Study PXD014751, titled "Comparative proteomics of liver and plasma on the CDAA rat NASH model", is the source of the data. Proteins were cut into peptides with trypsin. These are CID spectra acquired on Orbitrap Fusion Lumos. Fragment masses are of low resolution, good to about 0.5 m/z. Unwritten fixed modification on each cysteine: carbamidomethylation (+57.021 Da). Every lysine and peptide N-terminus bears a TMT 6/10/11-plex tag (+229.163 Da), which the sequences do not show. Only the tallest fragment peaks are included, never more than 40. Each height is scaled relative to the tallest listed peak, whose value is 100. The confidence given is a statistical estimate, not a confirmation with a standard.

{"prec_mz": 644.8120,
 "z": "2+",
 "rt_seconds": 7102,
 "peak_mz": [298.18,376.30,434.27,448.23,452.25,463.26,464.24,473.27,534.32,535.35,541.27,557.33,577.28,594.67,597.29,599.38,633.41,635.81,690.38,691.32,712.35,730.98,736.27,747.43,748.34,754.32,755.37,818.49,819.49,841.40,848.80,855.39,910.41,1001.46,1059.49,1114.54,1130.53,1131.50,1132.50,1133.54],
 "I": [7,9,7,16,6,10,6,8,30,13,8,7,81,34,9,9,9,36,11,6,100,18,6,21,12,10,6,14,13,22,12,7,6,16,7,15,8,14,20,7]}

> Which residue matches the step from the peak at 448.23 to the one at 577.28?
The distance between the peaks is 129.05, which fits the residue mass of glutamate (E), 129.04.

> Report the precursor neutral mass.
1287.609 Da. Working: subtract the proton mass 1.00728 from the m/z, then multiply by 2.

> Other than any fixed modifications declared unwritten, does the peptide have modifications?
Nope.

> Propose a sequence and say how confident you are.
- GFYDECLR (99%)

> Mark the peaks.
* 434.27 = b2
* 448.23 = y3
* 577.28 = y4
* 597.29 = b3
* 635.81 = precursor-H2O++
* 712.35 = b4
* 841.40 = b5
* 855.39 = y6
* 1001.46 = b6
* 1114.54 = b7